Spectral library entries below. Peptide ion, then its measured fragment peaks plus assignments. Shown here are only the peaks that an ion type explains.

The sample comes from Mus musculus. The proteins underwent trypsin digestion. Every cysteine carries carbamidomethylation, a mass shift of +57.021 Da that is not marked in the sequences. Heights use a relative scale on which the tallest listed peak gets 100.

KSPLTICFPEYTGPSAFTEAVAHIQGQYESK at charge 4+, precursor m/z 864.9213
110.0715 = 19 immonium H
120.0809 = 80 immonium F
129.1023 = 58 y1-H2O
133.0429 = 19 immonium C(cam)
136.0756 = 100 immonium Y
147.1126 = 18 y1
199.1076 = 18 b2-NH3
227.1022 = 46 internal-PE
234.1446 = 42 y2
390.1673 = 19 internal-PEY
526.2497 = 16 y4
640.4046 = 17 b6
654.9895 = 17 y18^3
655.3244 = 26 y18^3 iso1
711.3302 = 23 y6
780.8847 = 21 y14^2
800.4385 = 21 b7
839.3897 = 23 y7
854.4219 = 23 y15^2
854.9209 = 32 y15^2 iso1
947.5008 = 42 b8
952.4693 = 22 y8
981.9807 = 29 y18^2
982.4832 = 56 y18^2 iso1
1010.4911 = 31 y19^2
1010.9937 = 59 y19^2 iso1
1089.5316 = 26 y9
1160.5674 = 28 y10
1173.5917 = 30 b10
Confidence: 0.99